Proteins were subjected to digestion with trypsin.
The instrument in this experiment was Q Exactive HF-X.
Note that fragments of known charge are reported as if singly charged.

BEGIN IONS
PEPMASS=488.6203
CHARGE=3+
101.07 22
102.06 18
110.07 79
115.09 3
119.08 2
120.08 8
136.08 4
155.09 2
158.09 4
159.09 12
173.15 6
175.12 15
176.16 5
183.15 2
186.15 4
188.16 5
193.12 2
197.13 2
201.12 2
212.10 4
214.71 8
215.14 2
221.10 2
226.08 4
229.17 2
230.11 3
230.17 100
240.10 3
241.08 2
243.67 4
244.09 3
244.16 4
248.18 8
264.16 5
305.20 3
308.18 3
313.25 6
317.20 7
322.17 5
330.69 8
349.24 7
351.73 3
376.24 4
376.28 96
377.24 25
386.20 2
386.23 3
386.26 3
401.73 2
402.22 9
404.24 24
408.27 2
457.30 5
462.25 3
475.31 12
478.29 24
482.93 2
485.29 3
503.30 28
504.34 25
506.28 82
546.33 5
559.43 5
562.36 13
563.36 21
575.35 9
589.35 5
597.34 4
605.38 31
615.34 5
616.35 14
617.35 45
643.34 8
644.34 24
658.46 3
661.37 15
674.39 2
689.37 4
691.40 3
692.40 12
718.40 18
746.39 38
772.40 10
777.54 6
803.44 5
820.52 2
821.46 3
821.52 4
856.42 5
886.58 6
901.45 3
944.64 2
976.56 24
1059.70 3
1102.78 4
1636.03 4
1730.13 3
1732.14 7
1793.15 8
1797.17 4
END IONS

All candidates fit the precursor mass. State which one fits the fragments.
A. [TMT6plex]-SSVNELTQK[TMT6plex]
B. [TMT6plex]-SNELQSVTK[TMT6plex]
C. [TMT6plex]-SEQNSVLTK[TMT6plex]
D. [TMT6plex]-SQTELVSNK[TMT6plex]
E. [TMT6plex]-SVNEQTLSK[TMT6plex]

It is A, [TMT6plex]-SSVNELTQK[TMT6plex].

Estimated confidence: confident, 99%
Assigned peaks:
mz,ion
376.28,y1
504.34,y2
605.38,y3
317.20,b1
404.24,b2
503.30,b3
617.35,b4
746.39,b5
244.16,y2-NH3++
386.23,b2-H2O
485.29,b3-H2O
376.24,a2
475.31,a3
589.35,a4
718.40,a5
101.07,immonium Q
102.06,immonium E
230.17,cleaved tag